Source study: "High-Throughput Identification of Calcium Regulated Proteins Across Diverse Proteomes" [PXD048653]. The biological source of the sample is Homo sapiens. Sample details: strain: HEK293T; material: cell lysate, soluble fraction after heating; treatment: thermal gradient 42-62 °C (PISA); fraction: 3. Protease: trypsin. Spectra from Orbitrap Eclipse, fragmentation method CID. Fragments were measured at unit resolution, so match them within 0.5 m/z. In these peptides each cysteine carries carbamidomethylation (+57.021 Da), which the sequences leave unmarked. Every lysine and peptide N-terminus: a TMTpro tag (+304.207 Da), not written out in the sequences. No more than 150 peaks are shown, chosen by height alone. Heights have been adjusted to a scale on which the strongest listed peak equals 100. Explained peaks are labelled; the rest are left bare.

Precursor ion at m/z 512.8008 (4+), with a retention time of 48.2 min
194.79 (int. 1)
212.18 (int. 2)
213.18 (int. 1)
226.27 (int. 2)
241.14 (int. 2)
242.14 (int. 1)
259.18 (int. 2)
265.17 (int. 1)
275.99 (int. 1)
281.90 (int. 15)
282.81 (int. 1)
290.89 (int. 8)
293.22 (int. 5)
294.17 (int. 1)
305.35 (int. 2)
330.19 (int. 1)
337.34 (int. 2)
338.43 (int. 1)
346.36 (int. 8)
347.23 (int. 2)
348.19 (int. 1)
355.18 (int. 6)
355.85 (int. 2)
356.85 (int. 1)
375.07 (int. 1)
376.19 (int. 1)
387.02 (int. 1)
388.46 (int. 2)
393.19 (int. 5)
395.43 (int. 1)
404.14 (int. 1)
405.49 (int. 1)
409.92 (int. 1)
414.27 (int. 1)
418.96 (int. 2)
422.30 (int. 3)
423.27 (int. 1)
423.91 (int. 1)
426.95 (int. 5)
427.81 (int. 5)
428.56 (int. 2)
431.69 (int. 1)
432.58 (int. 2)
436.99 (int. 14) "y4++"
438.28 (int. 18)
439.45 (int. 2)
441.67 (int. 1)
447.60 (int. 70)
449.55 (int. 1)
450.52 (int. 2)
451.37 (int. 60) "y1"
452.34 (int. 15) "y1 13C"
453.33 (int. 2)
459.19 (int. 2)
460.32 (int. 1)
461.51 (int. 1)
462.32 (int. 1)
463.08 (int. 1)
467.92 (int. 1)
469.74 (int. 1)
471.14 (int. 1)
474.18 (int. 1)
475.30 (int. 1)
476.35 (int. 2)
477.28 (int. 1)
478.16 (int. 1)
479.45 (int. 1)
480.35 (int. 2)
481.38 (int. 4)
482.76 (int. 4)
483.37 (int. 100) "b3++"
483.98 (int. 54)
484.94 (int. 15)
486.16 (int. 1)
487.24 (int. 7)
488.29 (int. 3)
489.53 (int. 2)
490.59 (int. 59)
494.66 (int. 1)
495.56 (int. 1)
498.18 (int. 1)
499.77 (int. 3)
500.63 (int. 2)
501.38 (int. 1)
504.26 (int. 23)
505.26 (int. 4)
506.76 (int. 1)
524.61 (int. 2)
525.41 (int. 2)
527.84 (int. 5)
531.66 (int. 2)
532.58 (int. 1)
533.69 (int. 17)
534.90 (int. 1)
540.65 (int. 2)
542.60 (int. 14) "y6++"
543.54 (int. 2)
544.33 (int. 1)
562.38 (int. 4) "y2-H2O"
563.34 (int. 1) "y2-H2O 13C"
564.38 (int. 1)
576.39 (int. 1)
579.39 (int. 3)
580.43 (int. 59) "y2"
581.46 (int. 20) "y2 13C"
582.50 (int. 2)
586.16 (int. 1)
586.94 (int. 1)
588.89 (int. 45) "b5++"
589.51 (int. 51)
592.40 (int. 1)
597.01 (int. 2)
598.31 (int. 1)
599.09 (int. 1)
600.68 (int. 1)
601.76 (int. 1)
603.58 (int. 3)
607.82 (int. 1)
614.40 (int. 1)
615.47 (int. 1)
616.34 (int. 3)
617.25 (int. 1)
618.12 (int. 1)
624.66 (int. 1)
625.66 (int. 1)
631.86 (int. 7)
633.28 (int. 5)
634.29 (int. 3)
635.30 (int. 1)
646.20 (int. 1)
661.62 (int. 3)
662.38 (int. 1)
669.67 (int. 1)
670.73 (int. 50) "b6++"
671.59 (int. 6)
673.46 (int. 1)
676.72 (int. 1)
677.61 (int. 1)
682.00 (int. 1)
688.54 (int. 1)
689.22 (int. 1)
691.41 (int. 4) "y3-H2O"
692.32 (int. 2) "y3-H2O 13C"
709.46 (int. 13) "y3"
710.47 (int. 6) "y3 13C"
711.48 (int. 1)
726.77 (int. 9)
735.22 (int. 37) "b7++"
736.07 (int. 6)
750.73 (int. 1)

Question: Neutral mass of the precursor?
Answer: (m/z − 1.00728) × 4 = 2047.174 Da.

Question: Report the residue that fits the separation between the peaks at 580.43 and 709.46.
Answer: The match is glutamate (E): gap 129.03, residue mass 129.04.

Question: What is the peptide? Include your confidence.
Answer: DKLPNYEEK
Match confidence: 99%
Alternatives: n/a

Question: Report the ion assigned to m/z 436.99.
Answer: m/z 436.99 is due to y4++, that is, the last 4 residues (YEEK), charge 2+.